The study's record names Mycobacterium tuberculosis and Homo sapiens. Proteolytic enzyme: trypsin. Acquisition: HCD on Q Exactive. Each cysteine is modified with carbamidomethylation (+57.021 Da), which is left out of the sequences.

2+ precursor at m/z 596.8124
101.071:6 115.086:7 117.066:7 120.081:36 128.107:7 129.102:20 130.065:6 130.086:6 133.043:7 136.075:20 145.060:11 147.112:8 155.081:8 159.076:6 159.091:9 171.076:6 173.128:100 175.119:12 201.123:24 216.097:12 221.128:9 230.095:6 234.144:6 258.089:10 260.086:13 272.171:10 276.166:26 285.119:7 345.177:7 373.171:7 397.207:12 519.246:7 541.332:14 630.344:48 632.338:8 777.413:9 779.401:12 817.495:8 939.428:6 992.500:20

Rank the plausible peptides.
SISGAFPGIESK
Confidence: 99%
Also possible: none found

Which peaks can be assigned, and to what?
173.128 (a2), 630.344 (y6), 120.081 (F immonium), 201.123 (b2), 992.500 (y10), 129.102 (y1-H2O), 216.097 (internal SGA), 397.207 (internal PGIE), 145.060 (internal SG), 777.413 (y7), 147.112 (y1), 155.081 (internal PG), 345.177 (b4), 117.066 (internal SG-CO), 234.144 (y2), 130.086 (y1-NH3)